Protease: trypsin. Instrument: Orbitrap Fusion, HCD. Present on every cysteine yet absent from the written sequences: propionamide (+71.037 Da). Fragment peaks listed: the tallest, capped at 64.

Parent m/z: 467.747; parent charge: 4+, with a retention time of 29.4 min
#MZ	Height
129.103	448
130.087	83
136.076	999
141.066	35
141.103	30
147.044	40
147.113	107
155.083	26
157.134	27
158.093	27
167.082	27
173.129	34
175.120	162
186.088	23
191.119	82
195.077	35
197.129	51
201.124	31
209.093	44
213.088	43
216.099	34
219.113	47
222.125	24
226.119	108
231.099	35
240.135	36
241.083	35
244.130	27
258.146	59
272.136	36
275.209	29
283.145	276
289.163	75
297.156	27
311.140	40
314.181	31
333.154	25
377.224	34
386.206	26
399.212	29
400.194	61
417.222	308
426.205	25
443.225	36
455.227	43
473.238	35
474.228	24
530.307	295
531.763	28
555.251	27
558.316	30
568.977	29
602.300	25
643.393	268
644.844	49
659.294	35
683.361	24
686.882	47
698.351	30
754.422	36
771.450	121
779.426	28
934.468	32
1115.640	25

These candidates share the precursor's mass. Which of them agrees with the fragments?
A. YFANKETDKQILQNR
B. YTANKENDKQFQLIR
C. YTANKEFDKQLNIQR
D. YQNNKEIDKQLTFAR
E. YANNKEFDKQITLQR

YFANKETDKQILQNR, choice A.

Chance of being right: 99%
What each peak is: 175.12 (y1), 289.16 (y2), 417.22 (y3), 530.31 (y4), 643.39 (y5), 771.45 (y6), 558.32 (y9²⁺), 686.88 (y11²⁺), 779.43 (y13²⁺), 568.98 (y14³⁺), 311.14 (b2), 158.09 (y1-NH3), 272.14 (y2-NH3), 399.21 (y3-H2O), 400.19 (y3-NH3), 754.42 (y6-NH3), 283.15 (a2), 186.09 (internal AN), 191.12 (internal FA-CO), 213.09 (internal ET-H2O), 219.11 (internal FA), 231.10 (internal ET), 240.14 (internal KE-H2O), 244.13 (internal DK), 258.15 (internal KE), 314.18 (internal ANK), 443.23 (internal ANKE), 473.24 (internal NKET), 136.08 (Imm-Y)